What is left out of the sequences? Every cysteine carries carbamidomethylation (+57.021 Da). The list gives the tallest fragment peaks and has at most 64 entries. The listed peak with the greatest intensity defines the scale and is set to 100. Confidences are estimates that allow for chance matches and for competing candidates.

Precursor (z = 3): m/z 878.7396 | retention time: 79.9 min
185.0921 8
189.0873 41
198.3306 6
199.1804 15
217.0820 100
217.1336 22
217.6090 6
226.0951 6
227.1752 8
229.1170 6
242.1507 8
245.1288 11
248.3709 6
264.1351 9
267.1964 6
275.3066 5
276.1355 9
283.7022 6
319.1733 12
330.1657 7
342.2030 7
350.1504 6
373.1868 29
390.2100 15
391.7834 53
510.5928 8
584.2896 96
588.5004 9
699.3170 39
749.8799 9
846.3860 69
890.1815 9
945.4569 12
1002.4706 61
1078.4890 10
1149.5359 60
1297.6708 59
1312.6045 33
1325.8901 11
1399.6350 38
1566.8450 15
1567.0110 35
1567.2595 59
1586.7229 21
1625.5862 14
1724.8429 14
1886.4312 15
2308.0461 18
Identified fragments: 319.1733: y3; 390.2100: y4; 264.1351: y5^2; 584.2896: y6; 699.3170: y7; 846.3860: y8; 945.4569: y9; 1002.4706: y10; 1149.5359: y11; 1312.6045: y12; 1399.6350: y13; 217.0820: b2; 330.1657: b3; 373.1868: y4-NH3; 189.0873: a2; 185.0921: int PS; 217.1336: int PF-CO; 245.1288: int PF; 276.1355: int FQ; 350.1504: int YW
Suggested sequence: SELPSPFQYWSYFGVFDGHAGSR
Assignment confidence: 0.99
Modified residues: none
Molecular formula: C124H164N30O35
Monoisotopic mass: 2633.1975 Da
Error: -0.2 ppm
Bond coverage: 13 of 22
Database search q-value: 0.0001
Precursor neutral mass: 2633.197 Da

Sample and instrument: The biological material was derived from Schistosoma mansoni. The sample: material: esophageal fragment; time: adult, 45 days after mouse infection. Digest: trypsin.